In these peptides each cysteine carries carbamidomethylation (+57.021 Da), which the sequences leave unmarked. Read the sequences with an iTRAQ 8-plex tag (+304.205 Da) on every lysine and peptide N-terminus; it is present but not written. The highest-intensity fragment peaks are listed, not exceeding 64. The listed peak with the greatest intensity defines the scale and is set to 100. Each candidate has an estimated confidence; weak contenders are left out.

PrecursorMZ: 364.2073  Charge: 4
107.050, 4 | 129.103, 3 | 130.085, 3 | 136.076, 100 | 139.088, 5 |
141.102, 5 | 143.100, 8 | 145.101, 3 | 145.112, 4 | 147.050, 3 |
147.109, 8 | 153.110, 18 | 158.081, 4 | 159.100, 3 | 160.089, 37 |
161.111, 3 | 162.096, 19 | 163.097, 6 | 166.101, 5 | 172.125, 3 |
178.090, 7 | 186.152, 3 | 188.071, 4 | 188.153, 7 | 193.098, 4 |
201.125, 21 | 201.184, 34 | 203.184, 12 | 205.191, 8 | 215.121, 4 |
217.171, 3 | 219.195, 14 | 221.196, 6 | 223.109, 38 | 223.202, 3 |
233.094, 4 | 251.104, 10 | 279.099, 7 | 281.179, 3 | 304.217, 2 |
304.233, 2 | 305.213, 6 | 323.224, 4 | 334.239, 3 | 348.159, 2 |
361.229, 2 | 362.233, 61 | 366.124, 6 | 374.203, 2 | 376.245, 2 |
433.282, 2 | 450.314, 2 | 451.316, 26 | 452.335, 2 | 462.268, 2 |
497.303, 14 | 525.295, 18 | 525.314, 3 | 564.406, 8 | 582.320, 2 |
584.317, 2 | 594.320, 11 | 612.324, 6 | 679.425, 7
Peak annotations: 136.08: imm. Y; 362.23: b1; 451.32: y1; 525.30: b2; 497.30: a2; 594.32: b3-H2O; 251.10: internal YS; 564.41: y2; 679.43: y3; 305.21: cleaved tag; 612.32: b3; 334.24: a1
Peptide: GYSYDLK, probability 0.99
Chemical formula: C53[13C]14H104N14[15N]2O19; Theoretical neutral mass: 1452.8074 Da; Mass error: -5.0 ppm; Intensity explained: 43%; Bond coverage: 6 of 6; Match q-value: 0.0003; Protein: Proteasome subunit beta type-5 (Psmb5, O55234); Organism: Mus musculus; Observed mass: 1452.800 Da

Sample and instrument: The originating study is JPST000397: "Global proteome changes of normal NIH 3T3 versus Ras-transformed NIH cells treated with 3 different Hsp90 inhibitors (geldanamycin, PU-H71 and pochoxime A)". The sample originates from Mus musculus. Conditions of this sample: material: cultured fibroblast cells; time: 24 h treatment; medium: DMEM with 10% fetal bovine serum; mixed in run: normal NIH-3T3 and Ras-transformed NIH-3T3 cells treated with vehicle (DMSO), geldanamycin, PU-H71 or pochoxime A. Cleavage enzyme: trypsin. Mass spectrometer used: TripleTOF 5600.